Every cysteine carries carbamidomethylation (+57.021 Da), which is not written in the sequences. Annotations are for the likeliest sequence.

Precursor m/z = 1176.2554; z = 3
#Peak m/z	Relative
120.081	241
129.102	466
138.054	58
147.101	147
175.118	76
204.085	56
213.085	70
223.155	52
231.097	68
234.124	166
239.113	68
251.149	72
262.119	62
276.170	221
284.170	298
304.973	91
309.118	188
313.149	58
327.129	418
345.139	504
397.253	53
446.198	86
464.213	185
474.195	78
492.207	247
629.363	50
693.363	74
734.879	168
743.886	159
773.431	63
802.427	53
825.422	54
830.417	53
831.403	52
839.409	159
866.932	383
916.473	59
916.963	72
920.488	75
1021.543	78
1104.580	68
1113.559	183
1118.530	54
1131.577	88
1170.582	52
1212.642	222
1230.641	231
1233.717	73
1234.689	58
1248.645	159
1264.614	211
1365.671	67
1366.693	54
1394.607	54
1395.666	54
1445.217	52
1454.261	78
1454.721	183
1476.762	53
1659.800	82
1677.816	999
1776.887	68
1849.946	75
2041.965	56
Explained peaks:
120.081 imm F
129.102 y1-H2O
213.085 b2-H2O
223.155 int LH-CO
231.097 b2
234.124 int NF-CO
239.113 int HT
251.149 int LH
262.119 int NF
276.170 int FK
284.170 y2
313.149 int PSQ
327.129 b3-H2O
345.139 b3
397.253 y3
464.213 a4
474.195 b4-H2O
492.207 b4
629.363 int PFGTLL
693.363 b12²⁺
734.879 b13-H2O²⁺
743.886 b13²⁺
773.431 y6
825.422 b14²⁺
830.417 y15-H2O²⁺
839.409 y15²⁺
866.932 b15-H2O²⁺
916.473 b16-H2O²⁺
916.963 b16-NH3²⁺
920.488 y7
1021.543 y8
1118.530 b10-NH3
1170.582 precursor-NH3³⁺
1230.641 b11-H2O
1248.645 b11
1264.614 y11
1365.671 y12
1445.217 y26-H2O²⁺
1659.800 y15-H2O
1677.816 y15
1776.887 y16
1849.946 b16
Best match: ETNFKPFGTLLHTYTVPSQTGGETFTFQIHK (near certain)
Modified residues: none
Molecular formula: C163H240N40O48
Share of listed intensity explained: 77%
Cleavages seen: 16 of 30
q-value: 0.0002
Measured neutral mass: 3525.744 Da
Stretches of unproven order: E1-T2, K5-L11, P17-Q19, G21-E23, T26-Q28, H30-K31

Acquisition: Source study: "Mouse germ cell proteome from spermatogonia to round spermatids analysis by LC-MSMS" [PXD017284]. The sample was prepared from Mus musculus. Peptides were produced with trypsin as the protease. The instrument in this experiment was Q Exactive HF; ions were fragmented by HCD.